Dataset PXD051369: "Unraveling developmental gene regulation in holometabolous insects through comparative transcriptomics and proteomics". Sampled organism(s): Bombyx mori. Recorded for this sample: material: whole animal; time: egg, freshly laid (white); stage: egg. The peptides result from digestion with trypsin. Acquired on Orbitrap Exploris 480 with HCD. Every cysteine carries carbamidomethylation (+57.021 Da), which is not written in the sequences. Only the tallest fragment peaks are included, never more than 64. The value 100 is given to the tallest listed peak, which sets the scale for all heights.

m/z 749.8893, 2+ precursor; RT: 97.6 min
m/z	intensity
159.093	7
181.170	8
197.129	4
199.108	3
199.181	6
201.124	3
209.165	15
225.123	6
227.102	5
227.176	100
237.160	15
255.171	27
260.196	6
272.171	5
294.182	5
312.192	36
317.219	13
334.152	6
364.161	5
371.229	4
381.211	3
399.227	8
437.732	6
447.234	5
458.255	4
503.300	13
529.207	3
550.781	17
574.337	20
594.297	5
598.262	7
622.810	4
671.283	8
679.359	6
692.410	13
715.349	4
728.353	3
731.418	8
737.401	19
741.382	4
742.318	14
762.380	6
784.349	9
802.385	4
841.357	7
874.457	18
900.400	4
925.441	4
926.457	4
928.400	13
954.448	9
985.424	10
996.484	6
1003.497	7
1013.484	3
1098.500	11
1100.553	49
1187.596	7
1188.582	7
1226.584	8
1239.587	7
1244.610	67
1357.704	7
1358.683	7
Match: (ac)-VIGSPEHYAWGIK (moderate, 80%)
Neutral mass: 1497.764 Da
Peak labels: 159.093 is W immonium, 199.108 is int(PE-CO), 227.102 is int(PE), 227.176 is a(2), 237.160 is b(2)-H2O, 255.171 is b(2), 260.196 is y(2), 294.182 is b(3)-H2O, 312.192 is b(3), 317.219 is y(3), 364.161 is int(PEH), 371.229 is a(4), 381.211 is b(4)-H2O, 399.227 is b(4), 437.732 is y(7)^2, 503.300 is y(4), 550.781 is y(9)^2, 574.337 is y(5), 594.297 is y(10)^2, 598.262 is int(PEHYA), 622.810 is y(11)^2, 679.359 is y(12)^2, 737.401 is y(6), 741.382 is p-NH3^2, 762.380 is b(7), 784.349 is int(PEHYAW), 874.457 is y(7), 925.441 is b(8), 996.484 is b(9), 1003.497 is y(8), 1100.553 is y(9), 1187.596 is y(10), 1226.584 is y(11)-H2O, 1239.587 is b(11), 1244.610 is y(11), 1357.704 is y(12)